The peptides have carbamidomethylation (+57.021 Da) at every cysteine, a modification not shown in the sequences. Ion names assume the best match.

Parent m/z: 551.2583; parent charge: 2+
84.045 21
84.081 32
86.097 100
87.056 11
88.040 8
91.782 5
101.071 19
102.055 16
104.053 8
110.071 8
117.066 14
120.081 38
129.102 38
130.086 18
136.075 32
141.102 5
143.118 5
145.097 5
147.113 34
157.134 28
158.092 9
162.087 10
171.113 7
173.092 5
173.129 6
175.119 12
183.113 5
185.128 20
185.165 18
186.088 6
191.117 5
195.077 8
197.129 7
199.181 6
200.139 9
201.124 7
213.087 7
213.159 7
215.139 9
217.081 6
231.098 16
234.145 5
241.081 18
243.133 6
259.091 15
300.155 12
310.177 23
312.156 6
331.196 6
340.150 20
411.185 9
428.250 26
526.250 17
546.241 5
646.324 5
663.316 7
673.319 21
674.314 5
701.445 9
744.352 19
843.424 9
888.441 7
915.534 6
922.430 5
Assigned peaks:
84.045 → imm E-H2O
84.081 → imm K-NH3
102.055 → a1
120.081 → imm F
129.102 → y1-H2O
130.086 → y1-NH3
136.075 → imm Y
147.113 → y1
231.098 → a2
241.081 → b2-H2O
259.091 → b2
300.155 → internal EVA
310.177 → y2
340.150 → b3-H2O
411.185 → b4-H2O
526.250 → y4
673.319 → y5
744.352 → y6
843.424 → y7
Shortlist:
1. EEVAFSEYK [99%]
Modified residues: none; Formula: C50H72N10O18; Theoretical neutral mass: 1100.5026 Da; Precursor error: -0.5 ppm; Matched intensity: 46%; Bond coverage: 6 of 8; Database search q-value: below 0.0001; Protein match: Microtubule-associated protein 2 (Map2, P20357); Species: Mus musculus; Neutral mass: 1100.502 Da; Order not fixed by the main ion series: S6-E7

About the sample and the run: Sample origin: Mus musculus. The sample: material: retina; genotype: wild type; health: healthy; time: postnatal day 38; setting: dark rearing to postnatal day 28, then cyclic light rearing for 9 days; sex: female. The digest was prepared with trypsin. Data were collected with HCD fragmentation on Q Exactive.